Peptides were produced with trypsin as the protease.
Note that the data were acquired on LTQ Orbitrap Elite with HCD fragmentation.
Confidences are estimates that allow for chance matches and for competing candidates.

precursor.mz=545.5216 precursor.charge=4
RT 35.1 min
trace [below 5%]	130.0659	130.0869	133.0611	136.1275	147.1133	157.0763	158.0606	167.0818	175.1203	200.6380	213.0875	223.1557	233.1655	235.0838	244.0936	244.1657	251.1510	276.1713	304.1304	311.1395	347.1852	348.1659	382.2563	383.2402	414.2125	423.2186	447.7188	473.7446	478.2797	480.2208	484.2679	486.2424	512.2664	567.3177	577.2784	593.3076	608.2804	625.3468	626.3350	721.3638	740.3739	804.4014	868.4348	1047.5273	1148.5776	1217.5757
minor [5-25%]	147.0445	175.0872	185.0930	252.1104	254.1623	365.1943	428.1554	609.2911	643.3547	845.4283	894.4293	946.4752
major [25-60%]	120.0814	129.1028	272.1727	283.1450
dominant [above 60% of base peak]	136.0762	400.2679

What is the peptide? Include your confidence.
YFLNHIDQTTTW(ox)QDPRK (confidence 90%)

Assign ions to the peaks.
147.1133 -> y1, 400.2679 -> y3, 200.6380 -> y3^2+, 643.3547 -> y5, 845.4283 -> y6, 423.2186 -> y6^2+, 946.4752 -> y7, 473.7446 -> y7^2+, 1047.5273 -> y8, 1148.5776 -> y9, 311.1395 -> b2, 129.1028 -> y1-H2O, 130.0869 -> y1-NH3, 382.2563 -> y3-H2O, 383.2402 -> y3-NH3, 625.3468 -> y5-H2O, 414.2125 -> y6-H2O^2+, 283.1450 -> a2, 185.0930 -> internal DP-CO, 213.0875 -> internal DP, 223.1557 -> internal HI-CO, 244.0936 -> internal DQ, 251.1510 -> internal HI, 252.1104 -> internal NH, 254.1623 -> internal PR, 304.1304 -> internal TW(ox), 365.1943 -> internal LNH, 478.2797 -> internal LNHI, 480.2208 -> internal NHID, 512.2664 -> internal FLNH, 120.0814 -> immonium F, 136.0762 -> immonium Y